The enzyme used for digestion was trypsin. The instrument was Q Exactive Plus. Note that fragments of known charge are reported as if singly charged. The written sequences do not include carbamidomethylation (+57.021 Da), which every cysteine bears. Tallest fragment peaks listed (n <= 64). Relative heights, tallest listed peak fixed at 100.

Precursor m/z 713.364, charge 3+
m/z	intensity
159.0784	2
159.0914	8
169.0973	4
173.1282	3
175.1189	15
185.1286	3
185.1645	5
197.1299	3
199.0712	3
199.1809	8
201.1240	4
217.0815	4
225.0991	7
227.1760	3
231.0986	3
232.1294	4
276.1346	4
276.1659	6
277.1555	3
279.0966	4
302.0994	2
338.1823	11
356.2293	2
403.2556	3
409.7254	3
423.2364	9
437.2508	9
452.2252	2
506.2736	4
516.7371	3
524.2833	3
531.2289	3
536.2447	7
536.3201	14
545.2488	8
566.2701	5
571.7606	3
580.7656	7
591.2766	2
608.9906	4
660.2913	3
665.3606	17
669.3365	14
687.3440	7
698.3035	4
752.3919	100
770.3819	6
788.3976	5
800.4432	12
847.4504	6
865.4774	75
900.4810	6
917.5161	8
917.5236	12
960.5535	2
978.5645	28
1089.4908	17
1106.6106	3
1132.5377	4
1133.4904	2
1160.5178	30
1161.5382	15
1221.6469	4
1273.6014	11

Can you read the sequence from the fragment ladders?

Neutral mass 2137.070 Da (precursor m/z 713.364, 3+).

Starting from water plus a proton (19.018), the y series reads from the C-terminus:
y1 175.1189: +156.1011 = R
y2 276.1659: +101.0470 = T
y3 423.2364: +147.0705 = F
y4 536.3201: +113.0837 = L/I
y5 665.3606: +129.0405 = E
y6 752.3919: +87.0313 = S
y7 865.4774: +113.0855 = L/I
y8 978.5645: +113.0871 = L/I
y(n) 1106.6106: +128.0461 = a mass that would fit Q, or A + G
y(n) 1221.6469: +115.0363 = D
How far from the last y ion to MH+? 916.43 = a gap, not read here

b ions, from the N-terminus, starting at a proton (1.007):
b2 225.0991: +224.0918 = a mass that would fit H + S
b3 338.1823: +113.0832 = L/I
b4 437.2508: +99.0685 = V
b5 524.2833: +87.0325 = S
b6 687.3440: +163.0607 = Y
b7 788.3976: +101.0536 = T
b(n) 1089.4908: +301.0932 = a mass that would fit D + W
b(n) 1160.5178: +71.0270 = A
b(n) 1273.6014: +113.0836 = L/I

Across the two ladders, b 788.3976 to the complement of y 1221.6469: 129.04 = E
Across the two ladders, b 1089.4908 to the complement of y 1106.6106: 57.02 = G

The steps fix {224.0918}LVSYTEDGALLSELFTR, where a mass stands for residues that they leave open. L = Leu or Ile.

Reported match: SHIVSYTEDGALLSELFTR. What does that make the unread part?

SH weighs 224.091, for the gap of 224.0918.
Its calculated mass is 2137.069 Da, and the precursor gives 2137.070.

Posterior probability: 99%
Ions assigned:
ion	m/z
y6	752.3919
y7	865.4774
b11	1160.5178
y8	978.5645
y5	665.3606
b10	1089.4908
y1	175.1189
b6-H2O	669.3365
y4	536.3201
b3	338.1823
b12	1273.6014
y3	423.2364
b4	437.2508
b10(2+)	545.2488
int. LL-CO	199.1809
b2	225.0991
b6	687.3440
b11(2+)	580.7656
b10-H2O(2+)	536.2447
y2	276.1659
b7-H2O	770.3819
b7	788.3976
b5-H2O	506.2736
y11	1221.6469
int. SE	217.0815
int. LS	201.1240
int. AL	185.1286
b9(2+)	516.7371
int. LS-CO	173.1282
b5	524.2833
int. LL	227.1760
int. SE-H2O	199.0712
int. TE	231.0986
b11-H2O(2+)	571.7606
y10	1106.6106
int. EDG	302.0994
y8-H2O	960.5535